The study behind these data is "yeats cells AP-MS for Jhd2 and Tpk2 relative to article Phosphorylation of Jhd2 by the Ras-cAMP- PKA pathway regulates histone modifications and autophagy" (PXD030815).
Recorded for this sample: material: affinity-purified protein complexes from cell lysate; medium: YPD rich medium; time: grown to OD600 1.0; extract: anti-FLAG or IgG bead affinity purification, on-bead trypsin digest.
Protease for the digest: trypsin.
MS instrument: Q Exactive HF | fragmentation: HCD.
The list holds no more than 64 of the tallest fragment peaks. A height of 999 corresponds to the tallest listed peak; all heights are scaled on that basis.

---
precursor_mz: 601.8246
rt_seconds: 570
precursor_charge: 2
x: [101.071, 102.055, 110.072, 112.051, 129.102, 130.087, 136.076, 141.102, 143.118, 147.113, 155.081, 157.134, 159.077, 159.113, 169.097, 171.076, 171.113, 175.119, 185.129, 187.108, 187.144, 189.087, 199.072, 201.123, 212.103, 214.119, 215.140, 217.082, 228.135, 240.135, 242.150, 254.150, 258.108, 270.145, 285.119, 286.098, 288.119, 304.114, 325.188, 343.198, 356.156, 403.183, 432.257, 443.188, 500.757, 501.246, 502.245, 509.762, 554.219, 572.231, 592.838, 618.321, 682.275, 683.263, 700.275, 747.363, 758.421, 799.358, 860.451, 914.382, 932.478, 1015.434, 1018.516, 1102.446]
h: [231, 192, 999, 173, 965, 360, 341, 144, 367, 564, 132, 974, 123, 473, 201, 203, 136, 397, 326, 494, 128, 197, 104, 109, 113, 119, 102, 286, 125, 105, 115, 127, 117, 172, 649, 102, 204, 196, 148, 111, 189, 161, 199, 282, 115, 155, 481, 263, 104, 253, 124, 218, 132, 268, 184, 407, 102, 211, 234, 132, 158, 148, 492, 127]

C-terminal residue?
Arginine, written R.

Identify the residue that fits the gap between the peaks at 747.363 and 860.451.
Delta = 113.088; match: leucine or isoleucine (L/I) (residue mass 113.084).

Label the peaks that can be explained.
175.119  y1
432.257  y3
618.321  y5
747.363  y6
860.451  y7
1018.516  y9
509.762  y9 2+
185.129  b2
242.150  b3
343.198  b4
500.757  y9-H2O 2+
501.246  y9-NH3 2+
325.188  b4-H2O
157.134  a2
102.055  immonium E

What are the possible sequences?
1. AIGTIEADKER - 99%

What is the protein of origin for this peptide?
Inosine-5'-monophosphate dehydrogenase 4 (IMD4, P50094), residues 254 to 264.

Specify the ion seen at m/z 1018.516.
For m/z 1018.516, the assignment is y9: the last 9 residues (GTIEADKER), charge 1+.

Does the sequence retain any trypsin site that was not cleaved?
Yes; the enzyme missed 1, after K9.

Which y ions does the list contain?
y1, y3, y5, y6, y7 and y9.